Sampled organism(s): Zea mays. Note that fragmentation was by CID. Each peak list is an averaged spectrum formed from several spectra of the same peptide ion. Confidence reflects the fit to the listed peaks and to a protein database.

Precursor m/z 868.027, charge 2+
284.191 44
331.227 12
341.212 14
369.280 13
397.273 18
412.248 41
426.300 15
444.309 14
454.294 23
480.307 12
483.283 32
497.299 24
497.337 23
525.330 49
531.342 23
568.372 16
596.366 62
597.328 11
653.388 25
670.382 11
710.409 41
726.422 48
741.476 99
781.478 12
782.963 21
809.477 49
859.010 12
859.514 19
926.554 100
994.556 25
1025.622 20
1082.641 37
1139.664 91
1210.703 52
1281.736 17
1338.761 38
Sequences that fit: {"VAILGAAGGVGQPLSLLAK": "very high, 99%"}
Theoretical neutral mass: 1734.0404 Da
Matched intensity: 88%
Order taken from the database: V1-A2, G11-Q12, P13-L14, L17-K19
What each peak is:
ion	m/z
b3+	284.191
y3+	331.227
a4+	369.280
b4+	397.273
y4-H2O+	426.300
y4+	444.309
b5+	454.294
a6+	497.337
b6+	525.330
y5+	531.342
a7+	568.372
b7+	596.366
b8+	653.388
b9+	710.409
y16++	726.422
y7+	741.476
a10+	781.478
y17++	782.963
b10+	809.477
precursor-H2O++	859.010
precursor-NH3++	859.514
y9+	926.554
b12+	994.556
y10+	1025.622
y11+	1082.641
y12+	1139.664
y13+	1210.703
y14+	1281.736
y15+	1338.761